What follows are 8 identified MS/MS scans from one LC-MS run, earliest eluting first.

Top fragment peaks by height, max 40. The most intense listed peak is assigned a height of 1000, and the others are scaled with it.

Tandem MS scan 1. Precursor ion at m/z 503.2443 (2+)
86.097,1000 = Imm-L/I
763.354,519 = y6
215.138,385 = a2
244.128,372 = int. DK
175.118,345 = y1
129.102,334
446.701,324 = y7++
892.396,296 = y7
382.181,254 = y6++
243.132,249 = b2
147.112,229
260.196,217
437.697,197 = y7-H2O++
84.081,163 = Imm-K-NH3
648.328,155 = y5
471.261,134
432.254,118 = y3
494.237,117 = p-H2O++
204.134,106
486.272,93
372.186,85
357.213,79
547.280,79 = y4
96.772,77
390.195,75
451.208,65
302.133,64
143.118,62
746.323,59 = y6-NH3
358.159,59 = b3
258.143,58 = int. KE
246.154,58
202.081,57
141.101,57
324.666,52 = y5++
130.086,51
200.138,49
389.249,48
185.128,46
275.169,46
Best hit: IEDTDKER (very strong)
Modified residues: none
Formula: C40H68N12O18
Calculated monoisotopic mass: 1004.4775 Da
Measured neutral mass: 1004.474 Da
Order taken from the database: K6-E7

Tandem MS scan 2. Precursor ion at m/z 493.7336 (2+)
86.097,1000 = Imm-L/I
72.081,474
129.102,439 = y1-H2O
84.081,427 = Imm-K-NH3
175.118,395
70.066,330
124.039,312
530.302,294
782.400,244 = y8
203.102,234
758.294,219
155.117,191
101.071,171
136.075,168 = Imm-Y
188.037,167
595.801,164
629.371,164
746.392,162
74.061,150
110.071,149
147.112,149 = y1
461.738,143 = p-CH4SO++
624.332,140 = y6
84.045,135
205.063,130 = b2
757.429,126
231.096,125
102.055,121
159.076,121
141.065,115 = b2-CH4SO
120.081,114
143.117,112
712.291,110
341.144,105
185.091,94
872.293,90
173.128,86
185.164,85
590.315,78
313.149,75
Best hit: GM[+15.9949]SAGYSGIK (strong)
Modified residues: oxidation on M2
Formula: C41H67N11O15S
Calculated monoisotopic mass: 985.4539 Da
Measured neutral mass: 985.453 Da
Order taken from the database: G1-M2, S3-A4, G5-I9

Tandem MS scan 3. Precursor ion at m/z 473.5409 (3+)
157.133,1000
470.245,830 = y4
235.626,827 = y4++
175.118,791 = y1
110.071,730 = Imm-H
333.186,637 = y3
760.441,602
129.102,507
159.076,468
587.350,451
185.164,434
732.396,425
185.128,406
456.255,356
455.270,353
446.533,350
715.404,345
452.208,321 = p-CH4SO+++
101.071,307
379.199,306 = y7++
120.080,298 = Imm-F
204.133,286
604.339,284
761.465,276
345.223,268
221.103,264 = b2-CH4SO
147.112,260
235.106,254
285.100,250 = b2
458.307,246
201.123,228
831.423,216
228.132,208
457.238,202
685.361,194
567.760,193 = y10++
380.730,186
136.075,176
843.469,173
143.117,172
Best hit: M[+15.9949]HDFDSSIHASR (strong)
Modified residues: oxidation on M1
Formula: C58H87N19O21S
Calculated monoisotopic mass: 1417.6045 Da
Measured neutral mass: 1417.601 Da
Order taken from the database: M1-H2, D3-D5, S6-I8, A10-S11

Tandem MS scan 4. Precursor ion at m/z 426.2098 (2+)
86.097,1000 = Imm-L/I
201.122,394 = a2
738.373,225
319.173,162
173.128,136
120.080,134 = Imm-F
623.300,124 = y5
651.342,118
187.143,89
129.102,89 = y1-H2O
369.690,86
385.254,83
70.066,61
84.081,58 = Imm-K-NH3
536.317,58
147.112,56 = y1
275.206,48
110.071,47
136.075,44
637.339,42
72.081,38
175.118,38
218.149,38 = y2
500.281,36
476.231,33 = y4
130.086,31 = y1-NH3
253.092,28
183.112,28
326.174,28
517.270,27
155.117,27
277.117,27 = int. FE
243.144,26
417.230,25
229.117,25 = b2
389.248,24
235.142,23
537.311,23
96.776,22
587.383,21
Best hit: DLFEEAK (strong)
Modified residues: none
Formula: C38H58N8O14
Calculated monoisotopic mass: 850.4072 Da
Measured neutral mass: 850.405 Da
Order taken from the database: D1-L2

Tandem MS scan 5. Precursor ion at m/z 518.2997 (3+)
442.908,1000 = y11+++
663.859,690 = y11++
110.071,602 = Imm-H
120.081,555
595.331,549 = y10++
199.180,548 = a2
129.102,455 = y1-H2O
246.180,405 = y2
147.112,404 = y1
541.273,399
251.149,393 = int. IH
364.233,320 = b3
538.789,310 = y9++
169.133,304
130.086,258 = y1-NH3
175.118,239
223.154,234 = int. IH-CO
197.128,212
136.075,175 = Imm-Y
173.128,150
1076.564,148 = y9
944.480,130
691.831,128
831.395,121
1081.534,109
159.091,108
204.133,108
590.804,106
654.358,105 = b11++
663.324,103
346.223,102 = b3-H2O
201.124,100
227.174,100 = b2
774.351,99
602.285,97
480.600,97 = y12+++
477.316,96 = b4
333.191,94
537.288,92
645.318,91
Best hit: LIHLIYRPDGEVK (strong)
Modified residues: none
Formula: C72H117N19O19
Calculated monoisotopic mass: 1551.8773 Da
Measured neutral mass: 1551.877 Da
Order taken from the database: I5-E11

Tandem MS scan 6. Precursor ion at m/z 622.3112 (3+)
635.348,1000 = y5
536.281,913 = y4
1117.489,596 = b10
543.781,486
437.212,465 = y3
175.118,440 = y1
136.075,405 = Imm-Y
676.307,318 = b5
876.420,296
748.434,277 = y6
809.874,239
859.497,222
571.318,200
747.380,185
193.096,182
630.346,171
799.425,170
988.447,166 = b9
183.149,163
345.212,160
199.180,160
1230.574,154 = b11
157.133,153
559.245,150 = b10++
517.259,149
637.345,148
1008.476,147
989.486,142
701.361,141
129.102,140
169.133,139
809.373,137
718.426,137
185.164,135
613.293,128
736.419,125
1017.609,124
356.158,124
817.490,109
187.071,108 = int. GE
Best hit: YVEHFPSAGEIVVFDR (strong)
Modified residues: none
Formula: C87H125N21O25
Calculated monoisotopic mass: 1863.9155 Da
Measured neutral mass: 1863.912 Da
Order taken from the database: Y1-F5, P6-G9, F14-D15

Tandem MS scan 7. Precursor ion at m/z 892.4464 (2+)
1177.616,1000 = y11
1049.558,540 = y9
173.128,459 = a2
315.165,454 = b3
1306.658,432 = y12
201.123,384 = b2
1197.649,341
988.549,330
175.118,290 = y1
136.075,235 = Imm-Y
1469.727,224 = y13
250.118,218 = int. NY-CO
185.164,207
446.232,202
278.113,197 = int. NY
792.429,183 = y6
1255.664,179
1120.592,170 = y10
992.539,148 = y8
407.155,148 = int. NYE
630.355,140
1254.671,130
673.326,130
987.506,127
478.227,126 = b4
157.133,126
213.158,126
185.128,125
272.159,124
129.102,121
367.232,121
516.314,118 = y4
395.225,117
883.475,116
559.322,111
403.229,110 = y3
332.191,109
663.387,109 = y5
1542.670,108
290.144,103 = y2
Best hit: SINYEGAGTVEFLLDR (very strong)
Modified residues: none
Formula: C79H122N20O27
Calculated monoisotopic mass: 1782.8788 Da
Measured neutral mass: 1782.878 Da
Order taken from the database: S1-I2, T9-V10

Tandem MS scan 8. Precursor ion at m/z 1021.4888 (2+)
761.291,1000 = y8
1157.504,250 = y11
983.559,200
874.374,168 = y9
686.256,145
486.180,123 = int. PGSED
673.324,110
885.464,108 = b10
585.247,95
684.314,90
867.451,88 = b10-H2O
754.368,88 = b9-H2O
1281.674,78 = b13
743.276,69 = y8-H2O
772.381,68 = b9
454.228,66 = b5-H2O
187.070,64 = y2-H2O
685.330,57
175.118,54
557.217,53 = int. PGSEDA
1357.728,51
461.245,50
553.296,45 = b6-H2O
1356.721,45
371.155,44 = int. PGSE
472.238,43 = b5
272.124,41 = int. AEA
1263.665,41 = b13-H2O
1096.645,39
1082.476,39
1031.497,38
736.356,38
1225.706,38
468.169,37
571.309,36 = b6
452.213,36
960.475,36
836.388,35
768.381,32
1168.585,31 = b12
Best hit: SIAEAVGSGLPWLPGSEDAEG (strong)
Modified residues: none
Formula: C89H136N22O33
Calculated monoisotopic mass: 2040.9640 Da
Measured neutral mass: 2040.963 Da
Order taken from the database: S1-A5, G7-G9, P11-W12, P14-G21

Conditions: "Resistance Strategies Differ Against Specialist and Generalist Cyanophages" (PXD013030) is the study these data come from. Sample conditions: organism: Synechococcus; treatment: cyanophage infection. Protein digestion was performed with trypsin. Instrument used: Q Exactive. Fragmentation used: HCD.